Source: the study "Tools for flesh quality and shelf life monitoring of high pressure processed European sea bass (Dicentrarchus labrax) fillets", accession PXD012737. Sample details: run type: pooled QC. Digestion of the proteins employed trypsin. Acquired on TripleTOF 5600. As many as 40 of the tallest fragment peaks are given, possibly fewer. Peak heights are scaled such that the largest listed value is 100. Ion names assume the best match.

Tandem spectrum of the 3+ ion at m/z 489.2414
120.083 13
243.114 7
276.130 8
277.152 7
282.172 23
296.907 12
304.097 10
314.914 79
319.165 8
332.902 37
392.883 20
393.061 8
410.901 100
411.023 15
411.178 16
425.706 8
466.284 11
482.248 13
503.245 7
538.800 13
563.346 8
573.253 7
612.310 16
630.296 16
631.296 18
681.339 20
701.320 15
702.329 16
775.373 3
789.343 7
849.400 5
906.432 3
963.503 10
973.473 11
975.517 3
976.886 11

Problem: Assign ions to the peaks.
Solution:
  466.284 y3
  563.346 y4
  282.172 y4 2+
  425.706 y7 2+
  963.503 y8
  482.248 y8 2+
  538.800 y9 2+
  612.310 y10 2+
  243.114 b2
  775.373 y6-H2O

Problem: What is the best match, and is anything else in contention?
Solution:
#1 NQM(+15.99)IIGDDPKYR, probability 99%

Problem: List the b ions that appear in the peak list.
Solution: b2.

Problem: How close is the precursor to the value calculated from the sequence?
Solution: -0.5 ppm, based on a calculated m/z of 489.2416.